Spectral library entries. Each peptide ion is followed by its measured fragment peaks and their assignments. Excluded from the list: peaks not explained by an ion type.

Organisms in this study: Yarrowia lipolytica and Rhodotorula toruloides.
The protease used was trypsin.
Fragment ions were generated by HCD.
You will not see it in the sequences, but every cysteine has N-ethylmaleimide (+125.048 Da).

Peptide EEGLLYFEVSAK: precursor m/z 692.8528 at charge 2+
120.079 | 656 = immonium F
129.100 | 194 = y1-18
136.075 | 418 = immonium Y
147.112 | 365 = y1
305.180 | 350 = y3
411.189 | 381 = b4-18
429.190 | 228 = b4
463.214 | 238 = internal FEVS
680.357 | 505 = y6
843.422 | 1000 = y7
956.505 | 794 = y8
1255.655 | 326 = y11
Assignment confidence: confident

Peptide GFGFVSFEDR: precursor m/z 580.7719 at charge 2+
120.081 | 317 = immonium F
175.119 | 129 = y1
177.102 | 657 = a2
205.098 | 245 = b2
262.119 | 277 = b3
290.147 | 58 = y2
304.169 | 41 = internal GFV
381.194 | 174 = a4
409.188 | 92 = b4
419.191 | 59 = y3
480.263 | 103 = a5
508.254 | 44 = b5
566.259 | 121 = y4
571.769 | 144 = p-18^2
653.293 | 1000 = y5
752.362 | 839 = y6
899.433 | 160 = y7
956.453 | 704 = y8
Assignment confidence: confident

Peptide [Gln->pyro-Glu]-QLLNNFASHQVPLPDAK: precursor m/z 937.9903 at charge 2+
129.102 | 85 = y1-18
218.148 | 399 = y2
430.229 | 1000 = y4
566.290 | 213 = b5
640.366 | 925 = y6
712.367 | 131 = y13^2
713.360 | 283 = b6
929.478 | 246 = p-17^2
1091.602 | 166 = y10
1136.556 | 470 = b10
1162.623 | 323 = y11
1235.612 | 836 = b11
1445.755 | 558 = b13
1657.817 | 273 = b15
Assignment confidence: confident